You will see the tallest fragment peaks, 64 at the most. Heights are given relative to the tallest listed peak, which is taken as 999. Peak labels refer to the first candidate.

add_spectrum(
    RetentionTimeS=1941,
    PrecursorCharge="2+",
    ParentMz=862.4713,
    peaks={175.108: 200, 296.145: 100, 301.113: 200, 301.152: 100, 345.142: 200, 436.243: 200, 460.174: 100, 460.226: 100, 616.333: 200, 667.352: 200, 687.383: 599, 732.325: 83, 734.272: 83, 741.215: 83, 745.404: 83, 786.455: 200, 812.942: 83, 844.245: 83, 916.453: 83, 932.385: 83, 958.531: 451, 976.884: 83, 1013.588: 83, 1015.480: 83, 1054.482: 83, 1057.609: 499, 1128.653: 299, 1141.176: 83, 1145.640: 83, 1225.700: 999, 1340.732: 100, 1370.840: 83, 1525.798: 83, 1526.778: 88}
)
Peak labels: 1225.700 (y_12) | 687.383 (y_6) | 1057.609 (y_10) | 958.531 (y_9) | 1128.653 (y_11) | 667.352 (b_7) | 786.455 (y_7) | 1340.732 (y_13) | 812.942 (y_16^2) | 1525.798 (y_15)
Best hit: VVGQDPAVTAVAEAIQR [almost certain]
Elemental formula: C74H126N22O25
Precursor mass error: +0.9 ppm
Explained intensity: 57%
Taxon: Cicer arietinum

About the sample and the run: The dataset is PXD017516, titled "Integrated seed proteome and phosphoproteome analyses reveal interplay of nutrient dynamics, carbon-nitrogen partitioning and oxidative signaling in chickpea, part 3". This one is from Cicer arietinum. The peptides come from proteins digested with trypsin. Spectrometer: TripleTOF 6600.